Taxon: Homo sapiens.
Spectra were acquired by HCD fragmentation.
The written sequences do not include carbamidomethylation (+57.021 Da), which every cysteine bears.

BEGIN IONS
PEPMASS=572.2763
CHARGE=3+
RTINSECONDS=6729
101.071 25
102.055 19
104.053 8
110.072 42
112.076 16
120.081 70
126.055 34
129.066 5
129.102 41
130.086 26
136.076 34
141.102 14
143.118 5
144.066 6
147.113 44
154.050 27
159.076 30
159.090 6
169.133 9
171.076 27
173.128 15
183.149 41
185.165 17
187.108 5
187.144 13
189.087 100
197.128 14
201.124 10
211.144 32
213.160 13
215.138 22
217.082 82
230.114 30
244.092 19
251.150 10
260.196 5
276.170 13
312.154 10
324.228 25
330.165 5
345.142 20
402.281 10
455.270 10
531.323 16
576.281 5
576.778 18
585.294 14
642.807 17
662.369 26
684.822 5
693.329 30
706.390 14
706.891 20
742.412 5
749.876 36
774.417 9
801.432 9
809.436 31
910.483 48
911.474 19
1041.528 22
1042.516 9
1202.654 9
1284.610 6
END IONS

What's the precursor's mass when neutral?
Taking the proton mass 1.00728 off the m/z and then multiplying by 3 gives 1713.807 Da.

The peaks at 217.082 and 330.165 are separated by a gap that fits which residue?
The gap amounts to 113.083; the matching residue is leucine or isoleucine (L/I) at residue mass 113.084.

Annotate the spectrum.
101.07 (imm Q), 102.06 (imm E), 104.05 (imm M), 120.08 (imm F), 129.10 (y1-H2O), 130.09 (y1-NH3), 147.11 (y1), 187.14 (int. LT-CO), 189.09 (a2), 197.13 (int. LT-H2O), 215.14 (int. LT), 217.08 (b2), 244.09 (int. DQ), 312.15 (b3-H2O), 330.17 (b3), 345.14 (int. TDQ), 402.28 (y3), 531.32 (y4), 576.28 (y9-H2O++), 576.78 (y9-NH3++), 585.29 (y9++), 642.81 (y10++), 662.37 (y5), 684.82 (y11-NH3++), 693.33 (y11++), 749.88 (y12++), 809.44 (y6), 910.48 (y7), 1041.53 (y8), 1284.61 (y10)

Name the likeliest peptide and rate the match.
{"SELTDQMTFMERVK": "99%"}

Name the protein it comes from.
UDP-glucuronosyltransferase 2B7 (UGT2B7, P16662), residues 199 to 212.

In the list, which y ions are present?
y1, y3, y4, y5, y6, y7, y8, y9, y10, y11 and y12.

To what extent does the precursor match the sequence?
The error is +0.3 ppm relative to the theoretical m/z of 572.2761.

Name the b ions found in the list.
b2 and b3.